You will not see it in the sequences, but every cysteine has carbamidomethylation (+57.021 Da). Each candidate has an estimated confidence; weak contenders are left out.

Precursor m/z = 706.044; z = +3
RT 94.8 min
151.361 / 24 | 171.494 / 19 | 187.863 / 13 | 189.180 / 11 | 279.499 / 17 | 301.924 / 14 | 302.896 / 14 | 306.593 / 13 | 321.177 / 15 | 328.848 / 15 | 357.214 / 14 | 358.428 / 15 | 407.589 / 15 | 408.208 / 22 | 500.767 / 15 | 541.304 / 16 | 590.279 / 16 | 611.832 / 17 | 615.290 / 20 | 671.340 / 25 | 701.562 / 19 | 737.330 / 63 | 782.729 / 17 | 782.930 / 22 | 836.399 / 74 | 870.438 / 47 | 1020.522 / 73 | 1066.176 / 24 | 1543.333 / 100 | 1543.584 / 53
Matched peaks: 321.177 (y3 +SSK), 408.208 (y4 +S), 737.330 (y7 +EEA), 836.399 (y8 +V), 1020.522 (y10 +AL), 671.340 (b7), 870.438 (b9 +AQ), 590.279 (y6-H2O), 357.214 (int(TALA))
What it could be: {"VGNDTALAQIIALVEEASSSK": "90%"}
PTMs: none | Monoisotopic mass: 2115.1059 Da | Explained intensity: 43% | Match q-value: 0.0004 | Neutral mass: 2115.110 Da

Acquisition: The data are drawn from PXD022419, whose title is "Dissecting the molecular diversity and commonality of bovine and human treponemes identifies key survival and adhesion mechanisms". Sample details: organism: Treponema phagedenis; material: cell pellet. The digestion used trypsin. MS/MS acquired on Q Exactive.